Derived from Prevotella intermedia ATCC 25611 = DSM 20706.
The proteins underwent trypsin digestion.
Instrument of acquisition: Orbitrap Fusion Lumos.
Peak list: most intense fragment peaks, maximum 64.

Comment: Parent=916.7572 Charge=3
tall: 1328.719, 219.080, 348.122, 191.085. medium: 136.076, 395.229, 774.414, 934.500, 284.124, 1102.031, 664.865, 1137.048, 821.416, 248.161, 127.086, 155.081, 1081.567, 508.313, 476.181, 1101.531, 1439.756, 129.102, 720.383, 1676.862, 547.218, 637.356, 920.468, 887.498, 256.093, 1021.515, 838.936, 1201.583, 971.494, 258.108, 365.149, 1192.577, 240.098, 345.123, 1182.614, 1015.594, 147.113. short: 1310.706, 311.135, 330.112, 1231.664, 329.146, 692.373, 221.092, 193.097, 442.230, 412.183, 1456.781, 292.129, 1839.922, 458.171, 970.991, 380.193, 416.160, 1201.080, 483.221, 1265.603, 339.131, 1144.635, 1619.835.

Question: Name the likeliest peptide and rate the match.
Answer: M(+15.99)AEQAC(+57.02)TTYGYQPSEKLHEIFTK
Probability: 0.99

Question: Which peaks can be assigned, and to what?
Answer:
- y1, 147.113
- y2, 248.161
- y3, 395.229
- y4, 508.313
- y5, 637.356
- y6, 774.414
- y7, 887.498
- y8, 1015.594
- y9, 1144.635
- y10, 1231.664
- y11, 1328.719
- y11++, 664.865
- y12, 1456.781
- y13, 1619.835
- y14, 1676.862
- y14++, 838.936
- y15, 1839.922
- y15++, 920.468
- y16++, 970.991
- y17++, 1021.515
- y18++, 1101.531
- y19++, 1137.048
- y20++, 1201.080
- y21++, 1265.603
- b2, 219.080
- b3, 348.122
- b4, 476.181
- b5, 547.218
- y1-H2O, 129.102
- y11-H2O, 1310.706
- y12-NH3, 1439.756
- y12-NH3++, 720.383
- b2-CH4SO, 155.081
- b3-CH4SO, 284.124
- b3-H2O, 330.112
- b4-CH4SO, 412.183
- b4-H2O, 458.171
- b5-CH4SO, 483.221
- a2, 191.085
- int(YG-CO), 193.097
- int(YG), 221.092
- int(EQ-H2O), 240.098
- int(EQ), 258.108
- int(YQ), 292.129
- int(AEQ-H2O), 311.135
- int(AEQ), 329.146
- int(LHE), 380.193
- int(PSEK), 442.230
- int(PSEKLH), 692.373
- immonium Y, 136.076
- y16++ isotope, 971.494
- y18++ isotope, 1102.031
- y20++ isotope, 1201.583

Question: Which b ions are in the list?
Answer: b2, b3, b4 and b5.

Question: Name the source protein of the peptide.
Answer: Formate acetyltransferase (pflB, A0A2G8I7X0), residues 114 to 136; it is shared, with other genes numbering 2.